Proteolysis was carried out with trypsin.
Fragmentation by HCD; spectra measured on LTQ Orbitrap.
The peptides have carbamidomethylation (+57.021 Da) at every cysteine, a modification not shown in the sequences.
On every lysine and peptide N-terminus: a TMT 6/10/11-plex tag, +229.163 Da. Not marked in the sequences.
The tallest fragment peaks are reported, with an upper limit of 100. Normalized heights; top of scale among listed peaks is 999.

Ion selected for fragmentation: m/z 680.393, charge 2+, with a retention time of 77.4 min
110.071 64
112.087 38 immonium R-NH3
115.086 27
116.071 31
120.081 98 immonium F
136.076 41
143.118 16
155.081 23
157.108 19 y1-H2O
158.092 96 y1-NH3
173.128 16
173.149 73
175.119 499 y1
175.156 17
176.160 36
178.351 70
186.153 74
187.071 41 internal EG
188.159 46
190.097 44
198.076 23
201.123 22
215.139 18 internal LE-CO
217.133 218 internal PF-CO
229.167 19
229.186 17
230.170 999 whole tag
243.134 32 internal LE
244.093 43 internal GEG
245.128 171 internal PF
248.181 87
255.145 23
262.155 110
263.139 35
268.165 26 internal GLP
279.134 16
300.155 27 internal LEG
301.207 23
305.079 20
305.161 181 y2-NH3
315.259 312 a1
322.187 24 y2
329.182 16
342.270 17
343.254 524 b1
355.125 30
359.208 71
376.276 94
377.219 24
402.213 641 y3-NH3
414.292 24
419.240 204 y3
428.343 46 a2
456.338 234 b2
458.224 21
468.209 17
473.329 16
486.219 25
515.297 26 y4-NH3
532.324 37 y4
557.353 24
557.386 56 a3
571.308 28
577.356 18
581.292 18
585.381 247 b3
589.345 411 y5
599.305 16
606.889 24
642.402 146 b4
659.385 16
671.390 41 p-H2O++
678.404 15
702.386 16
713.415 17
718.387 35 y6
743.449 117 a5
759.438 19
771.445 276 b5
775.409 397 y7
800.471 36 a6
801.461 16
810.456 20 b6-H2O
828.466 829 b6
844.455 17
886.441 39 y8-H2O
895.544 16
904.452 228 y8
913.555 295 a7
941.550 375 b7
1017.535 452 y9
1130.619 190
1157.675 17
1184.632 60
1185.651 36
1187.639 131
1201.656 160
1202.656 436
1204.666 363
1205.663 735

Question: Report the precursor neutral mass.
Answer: The value is 1358.771 Da, the product of (m/z − 1.00728) and 2.

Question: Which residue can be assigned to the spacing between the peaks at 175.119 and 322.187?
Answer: Gap: 147.068 | Match: phenylalanine (F) | Residue mass: 147.068

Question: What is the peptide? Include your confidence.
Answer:
1. LLEGEGLPFR (secure, 99%)

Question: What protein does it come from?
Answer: Proto-oncogene tyrosine-protein kinase receptor Ret (RET, P07949, Homo sapiens), residues 206 to 215.